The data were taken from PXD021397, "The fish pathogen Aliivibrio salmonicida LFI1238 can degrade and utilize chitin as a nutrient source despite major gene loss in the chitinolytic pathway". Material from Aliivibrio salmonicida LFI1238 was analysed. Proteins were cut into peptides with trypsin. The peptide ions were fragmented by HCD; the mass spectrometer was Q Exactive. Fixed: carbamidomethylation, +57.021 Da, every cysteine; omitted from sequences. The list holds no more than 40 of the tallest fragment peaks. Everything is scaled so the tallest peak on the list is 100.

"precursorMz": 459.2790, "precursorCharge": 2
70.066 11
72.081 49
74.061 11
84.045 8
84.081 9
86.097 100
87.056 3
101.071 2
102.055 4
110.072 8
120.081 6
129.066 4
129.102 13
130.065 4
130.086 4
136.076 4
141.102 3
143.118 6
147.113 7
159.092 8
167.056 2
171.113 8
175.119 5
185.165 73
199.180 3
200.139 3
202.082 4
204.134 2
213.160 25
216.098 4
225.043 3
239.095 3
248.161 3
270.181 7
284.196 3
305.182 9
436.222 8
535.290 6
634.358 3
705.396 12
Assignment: LVAVVMGTK
ID confidence: high
Formula: C41H76N10O11S
Monoisotopic mass: 916.5416 Da
Error: +2.0 ppm
Protein match: serine-type D-Ala-D-Ala carboxypeptidase (dacA, B6EIF6)
Residues: 253-261
Taxon: Aliivibrio salmonicida
Order not fixed by the main ion series: L1-V2
Matched peaks: 72.08 imm(V), 74.06 imm(T), 84.08 imm(K-NH3), 86.10 imm(L/I), 129.10 y1-H2O, 130.09 y1-NH3, 143.12 VA-CO internal, 147.11 y1, 171.11 VA internal, 185.17 a2, 213.16 b2, 248.16 y2, 270.18 VAV internal, 284.20 b3, 305.18 y3, 436.22 y4, 535.29 y5, 634.36 y6, 705.40 y7